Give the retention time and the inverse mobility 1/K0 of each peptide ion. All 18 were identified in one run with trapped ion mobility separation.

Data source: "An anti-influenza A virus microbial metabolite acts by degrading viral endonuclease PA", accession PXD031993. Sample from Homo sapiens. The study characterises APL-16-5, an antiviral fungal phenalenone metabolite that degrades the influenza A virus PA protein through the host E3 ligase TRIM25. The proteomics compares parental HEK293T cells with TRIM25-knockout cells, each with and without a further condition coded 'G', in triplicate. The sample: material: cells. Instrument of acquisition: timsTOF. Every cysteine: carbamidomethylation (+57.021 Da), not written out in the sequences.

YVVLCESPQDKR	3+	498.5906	19.8	0.815
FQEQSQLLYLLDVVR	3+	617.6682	85.7	0.882
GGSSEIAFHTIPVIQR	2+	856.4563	49.3	1.142
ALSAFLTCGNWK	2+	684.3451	59.9	0.990
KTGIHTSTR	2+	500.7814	0.4	0.821
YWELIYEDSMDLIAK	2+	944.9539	84.0	1.178
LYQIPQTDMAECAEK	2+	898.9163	41.1	1.121
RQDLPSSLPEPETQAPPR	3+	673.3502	33.4	0.869
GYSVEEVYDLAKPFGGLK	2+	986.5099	71.6	1.239
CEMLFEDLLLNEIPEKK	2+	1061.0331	81.2	1.294
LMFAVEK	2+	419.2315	38.0	0.762
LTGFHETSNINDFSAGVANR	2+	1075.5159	41.1	1.208
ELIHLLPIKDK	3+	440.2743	44.5	0.765
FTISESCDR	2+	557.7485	20.9	0.878
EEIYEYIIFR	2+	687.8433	74.0	0.984
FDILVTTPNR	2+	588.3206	76.8	0.940
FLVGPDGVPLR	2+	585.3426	54.7	0.940
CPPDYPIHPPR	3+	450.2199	24.8	0.792